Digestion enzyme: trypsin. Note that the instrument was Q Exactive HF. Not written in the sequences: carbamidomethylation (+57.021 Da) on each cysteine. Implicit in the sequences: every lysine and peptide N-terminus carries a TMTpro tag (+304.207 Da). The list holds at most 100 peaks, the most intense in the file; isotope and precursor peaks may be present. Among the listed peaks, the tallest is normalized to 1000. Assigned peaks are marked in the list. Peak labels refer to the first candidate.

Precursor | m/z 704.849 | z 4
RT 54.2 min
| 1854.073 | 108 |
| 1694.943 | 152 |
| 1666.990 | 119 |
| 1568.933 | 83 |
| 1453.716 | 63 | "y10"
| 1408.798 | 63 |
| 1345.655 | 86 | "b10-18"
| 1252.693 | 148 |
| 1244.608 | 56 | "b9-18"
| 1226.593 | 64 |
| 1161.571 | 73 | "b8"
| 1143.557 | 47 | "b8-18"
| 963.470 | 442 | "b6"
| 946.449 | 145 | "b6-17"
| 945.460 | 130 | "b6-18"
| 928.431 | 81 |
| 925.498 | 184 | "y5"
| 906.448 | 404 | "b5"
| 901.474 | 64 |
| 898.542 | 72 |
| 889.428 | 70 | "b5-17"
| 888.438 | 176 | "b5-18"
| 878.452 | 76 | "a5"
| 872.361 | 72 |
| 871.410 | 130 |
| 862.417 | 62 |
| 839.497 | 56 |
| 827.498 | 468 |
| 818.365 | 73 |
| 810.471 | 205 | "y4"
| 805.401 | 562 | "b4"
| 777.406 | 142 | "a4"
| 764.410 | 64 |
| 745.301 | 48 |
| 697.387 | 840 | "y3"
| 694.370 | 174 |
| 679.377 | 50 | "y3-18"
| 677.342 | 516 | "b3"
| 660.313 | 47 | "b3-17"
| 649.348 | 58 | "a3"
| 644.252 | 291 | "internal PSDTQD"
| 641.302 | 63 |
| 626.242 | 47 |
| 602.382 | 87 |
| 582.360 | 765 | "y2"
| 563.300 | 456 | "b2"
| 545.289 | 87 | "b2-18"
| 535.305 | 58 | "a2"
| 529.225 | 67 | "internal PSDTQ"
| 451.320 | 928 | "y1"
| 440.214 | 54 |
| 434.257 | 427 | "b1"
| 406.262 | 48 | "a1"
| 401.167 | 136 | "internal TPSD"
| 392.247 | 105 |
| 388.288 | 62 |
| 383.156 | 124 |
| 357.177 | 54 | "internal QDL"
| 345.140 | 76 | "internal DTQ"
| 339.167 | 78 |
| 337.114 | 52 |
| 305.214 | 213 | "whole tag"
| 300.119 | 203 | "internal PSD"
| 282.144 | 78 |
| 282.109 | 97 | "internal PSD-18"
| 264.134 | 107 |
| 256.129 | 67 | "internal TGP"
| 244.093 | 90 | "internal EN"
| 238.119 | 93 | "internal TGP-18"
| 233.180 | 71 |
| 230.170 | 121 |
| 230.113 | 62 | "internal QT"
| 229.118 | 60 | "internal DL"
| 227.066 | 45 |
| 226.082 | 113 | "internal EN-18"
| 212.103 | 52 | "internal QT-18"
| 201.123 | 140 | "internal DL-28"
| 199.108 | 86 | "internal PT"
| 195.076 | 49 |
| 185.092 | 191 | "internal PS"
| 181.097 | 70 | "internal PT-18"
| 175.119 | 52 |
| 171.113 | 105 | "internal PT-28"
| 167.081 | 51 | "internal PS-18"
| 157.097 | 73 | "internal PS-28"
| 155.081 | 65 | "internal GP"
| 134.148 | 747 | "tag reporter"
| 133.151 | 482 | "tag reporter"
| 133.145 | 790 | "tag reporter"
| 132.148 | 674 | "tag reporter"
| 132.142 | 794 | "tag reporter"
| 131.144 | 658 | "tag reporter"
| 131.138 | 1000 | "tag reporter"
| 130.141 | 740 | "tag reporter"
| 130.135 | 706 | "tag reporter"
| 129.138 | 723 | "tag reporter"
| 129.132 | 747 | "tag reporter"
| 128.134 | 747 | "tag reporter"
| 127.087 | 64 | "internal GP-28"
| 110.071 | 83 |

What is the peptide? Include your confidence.
1) EENQTGPTTTPSDTQDLDMK (near certain, 99%)

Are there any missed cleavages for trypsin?
No missed sites.